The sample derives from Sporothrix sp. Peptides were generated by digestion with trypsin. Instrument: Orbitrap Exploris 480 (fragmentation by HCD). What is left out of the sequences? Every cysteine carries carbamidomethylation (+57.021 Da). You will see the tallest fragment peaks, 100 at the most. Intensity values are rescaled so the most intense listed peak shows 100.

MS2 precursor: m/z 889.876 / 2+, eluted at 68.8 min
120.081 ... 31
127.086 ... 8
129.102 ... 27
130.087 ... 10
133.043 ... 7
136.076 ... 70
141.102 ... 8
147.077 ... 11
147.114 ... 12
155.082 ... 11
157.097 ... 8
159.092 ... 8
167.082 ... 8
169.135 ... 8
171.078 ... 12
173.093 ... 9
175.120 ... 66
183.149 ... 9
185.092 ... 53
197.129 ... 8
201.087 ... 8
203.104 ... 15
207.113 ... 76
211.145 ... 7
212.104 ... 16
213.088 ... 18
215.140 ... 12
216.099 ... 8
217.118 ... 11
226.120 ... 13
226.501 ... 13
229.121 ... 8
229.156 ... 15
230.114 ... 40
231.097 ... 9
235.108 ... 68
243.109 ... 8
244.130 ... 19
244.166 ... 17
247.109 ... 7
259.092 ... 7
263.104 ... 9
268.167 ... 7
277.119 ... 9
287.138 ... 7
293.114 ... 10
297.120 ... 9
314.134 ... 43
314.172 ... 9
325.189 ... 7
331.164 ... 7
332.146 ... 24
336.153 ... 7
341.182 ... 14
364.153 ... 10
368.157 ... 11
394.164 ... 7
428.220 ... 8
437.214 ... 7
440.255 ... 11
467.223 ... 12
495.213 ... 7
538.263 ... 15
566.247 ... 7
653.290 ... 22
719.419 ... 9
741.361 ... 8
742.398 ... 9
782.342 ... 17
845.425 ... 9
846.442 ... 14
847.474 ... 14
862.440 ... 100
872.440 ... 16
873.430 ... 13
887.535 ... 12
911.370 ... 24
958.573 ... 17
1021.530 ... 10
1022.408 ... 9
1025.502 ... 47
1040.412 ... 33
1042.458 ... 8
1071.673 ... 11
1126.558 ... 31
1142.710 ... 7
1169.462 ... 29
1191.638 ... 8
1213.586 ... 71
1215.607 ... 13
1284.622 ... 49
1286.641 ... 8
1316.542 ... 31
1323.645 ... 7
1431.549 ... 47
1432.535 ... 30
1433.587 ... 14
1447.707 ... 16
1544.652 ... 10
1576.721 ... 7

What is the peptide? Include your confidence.
AYIDFEEEEGEYER [confident, 99%]

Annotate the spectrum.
{"a2": 207.11, "Imm-Y": 136.08, "b2": 235.11, "y1": 175.12, "y11": 1431.55, "y8": 1040.41, "Imm-F": 120.08, "y10": 1316.54, "y9": 1169.46, "y7": 911.37, "y5": 653.29, "y6": 782.34, "y3": 467.22, "y12": 1544.65, "y8-H2O": 1022.41, "y2-NH3": 287.14}

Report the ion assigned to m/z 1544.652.
What appears at m/z 1544.652 is y12, namely the last 12 residues (IDFEEEEGEYER), charge 1+.

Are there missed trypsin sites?
Missed cleavages: none.